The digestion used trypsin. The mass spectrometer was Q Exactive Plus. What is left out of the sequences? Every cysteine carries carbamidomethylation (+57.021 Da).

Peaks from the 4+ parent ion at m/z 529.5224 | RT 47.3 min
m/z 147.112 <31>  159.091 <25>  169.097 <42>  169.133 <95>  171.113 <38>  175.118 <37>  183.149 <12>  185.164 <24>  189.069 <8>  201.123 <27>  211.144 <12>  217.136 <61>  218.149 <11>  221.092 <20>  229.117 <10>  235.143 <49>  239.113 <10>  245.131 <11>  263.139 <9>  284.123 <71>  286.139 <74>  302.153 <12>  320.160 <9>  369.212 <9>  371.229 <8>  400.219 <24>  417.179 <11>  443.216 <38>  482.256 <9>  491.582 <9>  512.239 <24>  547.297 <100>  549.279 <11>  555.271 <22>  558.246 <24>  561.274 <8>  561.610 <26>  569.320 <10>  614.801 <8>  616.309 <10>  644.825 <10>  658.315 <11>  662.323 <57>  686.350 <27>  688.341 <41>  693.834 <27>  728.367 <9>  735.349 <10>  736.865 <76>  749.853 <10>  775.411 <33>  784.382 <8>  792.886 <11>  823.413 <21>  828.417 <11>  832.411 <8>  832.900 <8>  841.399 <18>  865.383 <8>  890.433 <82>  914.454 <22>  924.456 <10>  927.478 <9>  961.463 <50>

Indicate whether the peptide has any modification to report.
No reportable modification.

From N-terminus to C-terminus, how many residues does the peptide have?
Residues: 20.

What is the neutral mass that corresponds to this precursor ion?
2114.060 Da, the result of (m/z minus 1.00728) times 4.

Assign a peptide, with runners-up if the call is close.
1. IMGLDLPSGGHLTHGFYTAK 99%

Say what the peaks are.
- y14^2, 736.865
- int GLD, 286.139
- a2, 217.136
- y13^2, 688.341
- y1, 147.112
- y6, 686.350
- y2-NH3, 201.123
- y7, 823.413
- b3, 302.153
- int MGLD, 417.179
- b2, 245.131
- y2, 218.149
- int PSGGHL, 549.279
- y12^2, 644.825
- y11^2, 616.309
- y8, 924.456
- y4, 482.256
- y14^3, 491.582

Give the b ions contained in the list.
b2 and b3.

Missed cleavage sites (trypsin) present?
No, none.

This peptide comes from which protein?
Serine hydroxymethyltransferase (TGGT1_234190, S7UVS8), residues 266 to 285.

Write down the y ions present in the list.
y1, y2, y4, y6, y7, y8, y11, y12, y13 and y14.